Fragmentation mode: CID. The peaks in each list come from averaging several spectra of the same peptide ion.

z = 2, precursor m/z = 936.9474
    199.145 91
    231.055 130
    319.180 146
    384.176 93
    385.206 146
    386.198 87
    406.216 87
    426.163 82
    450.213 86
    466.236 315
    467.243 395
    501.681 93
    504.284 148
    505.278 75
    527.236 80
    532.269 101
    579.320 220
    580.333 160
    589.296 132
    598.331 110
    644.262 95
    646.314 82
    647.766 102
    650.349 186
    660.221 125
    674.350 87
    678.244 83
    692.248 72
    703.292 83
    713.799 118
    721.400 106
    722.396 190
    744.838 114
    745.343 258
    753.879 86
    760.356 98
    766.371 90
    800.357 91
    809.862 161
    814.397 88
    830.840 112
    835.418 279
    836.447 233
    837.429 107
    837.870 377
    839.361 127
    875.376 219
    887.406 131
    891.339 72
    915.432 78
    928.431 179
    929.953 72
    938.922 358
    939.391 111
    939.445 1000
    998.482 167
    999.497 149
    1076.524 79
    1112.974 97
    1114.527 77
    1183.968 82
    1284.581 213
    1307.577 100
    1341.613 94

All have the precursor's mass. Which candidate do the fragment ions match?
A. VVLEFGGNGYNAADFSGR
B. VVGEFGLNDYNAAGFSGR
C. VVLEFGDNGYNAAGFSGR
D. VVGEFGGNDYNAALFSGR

Chosen: D (VVGEFGGNDYNAALFSGR). Number of matched b and y ions: 5 for A, 11 for B, 6 for C and 19 for D.

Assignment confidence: confident
What each peak is:
  199.145 b(2)+
  319.180 y(3)+
  385.206 b(4)+
  466.236 y(4)+
  504.284 a(5)+
  532.269 b(5)+
  579.320 y(5)+
  580.333 y(5)+ M+1
  589.296 b(6)+
  646.314 b(7)+
  650.349 y(6)+
  721.400 y(7)+
  744.838 y(14)++
  760.356 b(8)+
  800.357 y(15)-H2O++
  835.418 y(8)+
  837.870 y(16)++
  875.376 b(9)+
  887.406 y(17)++
  928.431 p-NH3++
  998.482 y(9)+
  999.497 y(9)+ M+1
  1284.581 y(12)+
  1341.613 y(13)+